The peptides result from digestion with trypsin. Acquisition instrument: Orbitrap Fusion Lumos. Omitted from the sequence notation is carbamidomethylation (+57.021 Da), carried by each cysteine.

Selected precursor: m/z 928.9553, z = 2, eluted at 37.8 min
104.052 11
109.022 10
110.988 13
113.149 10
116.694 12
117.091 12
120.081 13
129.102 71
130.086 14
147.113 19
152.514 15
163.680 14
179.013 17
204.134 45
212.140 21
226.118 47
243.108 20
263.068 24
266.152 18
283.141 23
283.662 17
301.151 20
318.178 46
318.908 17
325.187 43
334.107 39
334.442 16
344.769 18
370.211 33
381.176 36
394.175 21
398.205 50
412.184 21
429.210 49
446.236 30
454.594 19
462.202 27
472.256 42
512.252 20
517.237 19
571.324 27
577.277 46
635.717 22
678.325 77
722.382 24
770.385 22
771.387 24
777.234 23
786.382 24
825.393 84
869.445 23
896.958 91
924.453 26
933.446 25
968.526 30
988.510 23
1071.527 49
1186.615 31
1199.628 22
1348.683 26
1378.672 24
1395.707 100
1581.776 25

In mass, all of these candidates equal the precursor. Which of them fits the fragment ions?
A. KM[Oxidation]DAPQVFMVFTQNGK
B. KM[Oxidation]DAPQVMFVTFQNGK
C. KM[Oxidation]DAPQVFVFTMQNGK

C
b and y ion matches: 12 for A, 10 for B and 14 for C.

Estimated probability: 99%
Assignments:
1395.707  y12
896.958  parent-CH4SO^2
825.393  y7
678.325  y6
129.102  y1-H2O
398.205  b4-CH4SO
429.210  y4-NH3
1071.527  y9
226.118  internal PQ
318.178  y3
577.277  y5
204.134  y2
325.187  internal PQV
472.256  internal PQVF
334.107  internal M[Oxidation]DA
968.526  b9-CH4SO
446.236  y4
571.324  internal PQVFV
462.202  b4
924.453  y8
933.446  b8
1581.776  y14
722.382  b7-CH4SO
1378.672  y12-NH3
786.382  b7
263.068  internal M[Oxidation]D
212.140  b2-CH4SO
412.184  internal DAPQ
243.108  internal QN
301.151  y3-NH3
147.113  y1
130.086  y1-NH3
120.081  imm F
104.052  imm M